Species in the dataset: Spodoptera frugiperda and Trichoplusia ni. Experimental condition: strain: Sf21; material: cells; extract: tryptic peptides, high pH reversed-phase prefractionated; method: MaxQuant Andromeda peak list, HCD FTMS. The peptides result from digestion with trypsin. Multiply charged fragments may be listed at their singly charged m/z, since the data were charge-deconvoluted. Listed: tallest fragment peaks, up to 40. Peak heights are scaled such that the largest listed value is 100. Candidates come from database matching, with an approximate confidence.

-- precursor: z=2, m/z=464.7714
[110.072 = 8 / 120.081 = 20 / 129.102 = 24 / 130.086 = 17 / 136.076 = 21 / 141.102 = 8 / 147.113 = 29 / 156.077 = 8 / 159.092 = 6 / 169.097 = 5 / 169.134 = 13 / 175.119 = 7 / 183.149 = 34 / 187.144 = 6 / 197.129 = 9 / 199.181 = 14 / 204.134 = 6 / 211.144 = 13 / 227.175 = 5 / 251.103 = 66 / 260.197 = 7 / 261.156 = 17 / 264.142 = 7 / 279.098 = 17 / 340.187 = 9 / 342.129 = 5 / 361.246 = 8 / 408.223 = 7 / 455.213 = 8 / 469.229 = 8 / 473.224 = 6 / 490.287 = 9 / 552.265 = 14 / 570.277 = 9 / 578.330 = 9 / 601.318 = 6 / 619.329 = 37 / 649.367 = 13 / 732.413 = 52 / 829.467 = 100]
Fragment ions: {"y(1)": 147.113, "y(2)": 260.197, "y(3)": 361.246, "y(4)": 490.287, "y(5)": 619.329, "y(6)": 732.413, "y(7)": 829.467, "b(2)": 197.129, "y(1)-H2O": 129.102, "y(1)-NH3": 130.086, "y(5)-H2O": 601.318, "a(2)": 169.134, "int. PL-CO": 183.149, "int. PL": 211.144, "int. PLE": 340.187, "int. PLEE": 469.229, "int. LEET": 473.224, "int. PLEET": 570.277}
Best hit: VPLEETIK 99%
Elemental formula: C42H73N9O14; Mass error: +0.6 ppm; Bonds covered: 7 of 7; Cleavage: one end was not made by the enzyme